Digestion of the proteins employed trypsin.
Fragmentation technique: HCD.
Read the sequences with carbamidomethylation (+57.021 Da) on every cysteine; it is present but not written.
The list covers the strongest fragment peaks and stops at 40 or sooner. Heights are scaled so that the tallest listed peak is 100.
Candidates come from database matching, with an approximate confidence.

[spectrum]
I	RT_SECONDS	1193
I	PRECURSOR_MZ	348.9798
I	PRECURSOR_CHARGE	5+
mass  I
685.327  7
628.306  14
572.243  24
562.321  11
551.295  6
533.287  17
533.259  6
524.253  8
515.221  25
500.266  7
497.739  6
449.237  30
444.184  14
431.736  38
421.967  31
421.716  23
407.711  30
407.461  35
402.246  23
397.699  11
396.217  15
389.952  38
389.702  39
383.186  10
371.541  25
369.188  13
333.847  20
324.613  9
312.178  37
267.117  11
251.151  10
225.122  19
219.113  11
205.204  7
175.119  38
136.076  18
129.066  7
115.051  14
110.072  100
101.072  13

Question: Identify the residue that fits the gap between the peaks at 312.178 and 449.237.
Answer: The interval measures 137.059 and matches histidine (H), residue mass 137.059.

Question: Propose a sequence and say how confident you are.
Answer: GGAGRDDLHAGTALHHR
Posterior probability: 99%

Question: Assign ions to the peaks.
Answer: 175.119 y1 | 312.178 y2 | 449.237 y3 | 225.122 y3^2 | 562.321 y4 | 396.217 y7^2 | 431.736 y8^2 | 500.266 y9^2 | 333.847 y9^3 | 371.541 y10^3 | 115.051 b2 | 101.072 GA-28 internal | 129.066 GA internal | 251.151 LH internal | 444.184 GRDD internal | 110.072 imm(H)

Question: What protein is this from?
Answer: POU domain, class 3, transcription factor 3 (POU3F3, P20264), residues 151 to 167.

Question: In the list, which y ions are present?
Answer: y1, y2, y3, y4, y7, y8, y9 and y10.

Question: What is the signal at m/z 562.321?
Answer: You are looking at y4 at m/z 562.321, which corresponds to the last 4 residues (LHHR), charge 1+.

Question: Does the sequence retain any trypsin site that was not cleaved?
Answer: 1, namely after R5.